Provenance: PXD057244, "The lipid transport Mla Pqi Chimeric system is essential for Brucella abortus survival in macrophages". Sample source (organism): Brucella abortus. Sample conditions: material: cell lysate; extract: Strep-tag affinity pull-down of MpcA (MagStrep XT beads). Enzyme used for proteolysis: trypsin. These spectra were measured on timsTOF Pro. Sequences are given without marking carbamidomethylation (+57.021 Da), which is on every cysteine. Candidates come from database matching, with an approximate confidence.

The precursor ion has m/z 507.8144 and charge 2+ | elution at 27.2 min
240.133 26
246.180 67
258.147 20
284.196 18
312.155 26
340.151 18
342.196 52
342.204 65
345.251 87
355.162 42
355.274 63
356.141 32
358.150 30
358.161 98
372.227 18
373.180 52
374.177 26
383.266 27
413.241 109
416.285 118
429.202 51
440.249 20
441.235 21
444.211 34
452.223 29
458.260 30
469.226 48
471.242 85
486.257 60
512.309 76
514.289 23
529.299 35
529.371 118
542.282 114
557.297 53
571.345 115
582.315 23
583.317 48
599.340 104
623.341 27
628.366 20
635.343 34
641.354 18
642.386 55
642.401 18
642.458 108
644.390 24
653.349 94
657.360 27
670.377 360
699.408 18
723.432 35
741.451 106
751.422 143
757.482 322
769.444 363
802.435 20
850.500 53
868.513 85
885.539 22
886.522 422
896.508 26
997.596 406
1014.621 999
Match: KEDILAVVK
P(correct): 0.99
Elemental formula: C46H83N11O14
Explained intensity: 73%
Backbone bonds with an ion: 8 of 8
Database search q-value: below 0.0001
Source protein: DNA-directed RNA polymerase subunit beta (rpoB, Q57CP8)
Precursor neutral mass: 1013.614 Da
Order not shown by the fragments: none
Labelled peaks: 240.133 -> b2-18, 246.180 -> y2, 258.147 -> b2, 284.196 -> internal-LAV, 340.151 -> internal-EDI-18, 342.204 -> internal-DIL, 345.251 -> y3, 355.162 -> b3-18, 356.141 -> b3-17, 358.161 -> internal-EDI, 383.266 -> internal-LAVV, 413.241 -> internal-DILA, 416.285 -> y4, 458.260 -> a4, 469.226 -> b4-17, 471.242 -> internal-EDIL, 486.257 -> b4, 529.371 -> y5, 571.345 -> a5, 582.315 -> b5-17, 599.340 -> b5, 642.386 -> a6, 642.458 -> y6, 653.349 -> b6-17, 670.377 -> b6, 741.451 -> a7, 757.482 -> y7, 769.444 -> b7, 850.500 -> b8-18, 868.513 -> b8, 886.522 -> y8, 1014.621 -> parent